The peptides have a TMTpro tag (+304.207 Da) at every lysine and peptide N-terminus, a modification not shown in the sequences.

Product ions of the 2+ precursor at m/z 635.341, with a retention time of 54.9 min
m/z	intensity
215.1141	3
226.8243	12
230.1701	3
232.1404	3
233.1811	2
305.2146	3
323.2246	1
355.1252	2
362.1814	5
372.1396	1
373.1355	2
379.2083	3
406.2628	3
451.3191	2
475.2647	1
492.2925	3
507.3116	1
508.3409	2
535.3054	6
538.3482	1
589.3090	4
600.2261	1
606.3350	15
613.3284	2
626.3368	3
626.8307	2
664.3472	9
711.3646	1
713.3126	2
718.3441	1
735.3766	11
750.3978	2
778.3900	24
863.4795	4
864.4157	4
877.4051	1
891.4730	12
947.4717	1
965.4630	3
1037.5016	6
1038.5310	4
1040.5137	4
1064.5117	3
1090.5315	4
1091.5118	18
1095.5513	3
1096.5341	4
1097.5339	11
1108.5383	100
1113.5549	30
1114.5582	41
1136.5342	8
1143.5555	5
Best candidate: TEENLFGR
Estimated confidence: 99%
PTMs: only the fixed ones
Formula: C49[13C]7H89N13[15N]2O18
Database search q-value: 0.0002
Protein's organism: Bdellovibrio bacteriovorus
Observed mass: 1268.667 Da
Marked peaks:
215.1141	3	y2-NH3+
226.8243	12	unassigned
230.1701	3	unassigned
232.1404	3	y2+
233.1811	2	unassigned
305.2146	3	whole tag
323.2246	1	unassigned
355.1252	2	EEN-H2O internal
362.1814	5	y3-NH3+
372.1396	1	unassigned
373.1355	2	EEN internal
379.2083	3	y3+
406.2628	3	b1+
451.3191	2	unassigned
475.2647	1	y4-NH3+
492.2925	3	y4+
507.3116	1	a2+
508.3409	2	unassigned
535.3054	6	b2+
538.3482	1	unassigned
589.3090	4	y5-NH3+
600.2261	1	unassigned
606.3350	15	y5+
613.3284	2	unassigned
626.3368	3	prec-H2O++
626.8307	2	prec-NH3++
664.3472	9	b3+
711.3646	1	unassigned
713.3126	2	unassigned
718.3441	1	y6-NH3+
735.3766	11	y6+
750.3978	2	a4+
778.3900	24	b4+
863.4795	4	a5+
864.4157	4	y7+
877.4051	1	unassigned
891.4730	12	b5+
947.4717	1	unassigned
965.4630	3	unassigned
1037.5016	6	unassigned
1038.5310	4	unassigned
1040.5137	4	unassigned
1064.5117	3	unassigned
1090.5315	4	unassigned
1091.5118	18	unassigned
1095.5513	3	unassigned
1096.5341	4	unassigned
1097.5339	11	unassigned
1108.5383	100	unassigned
1113.5549	30	unassigned
1114.5582	41	unassigned
1136.5342	8	unassigned
1143.5555	5	unassigned

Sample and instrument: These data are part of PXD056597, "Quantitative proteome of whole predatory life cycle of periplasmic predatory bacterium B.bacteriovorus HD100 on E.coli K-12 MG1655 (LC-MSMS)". The sample comes from Bdellovibrio bacteriovorus HD100. Sample details: strain: HD100 and K-12 MG1655; material: cell pellet; genotype: wild type; medium: Ca/HEPES buffer. Digestion protease: trypsin. Acquisition was done on Orbitrap Fusion Lumos.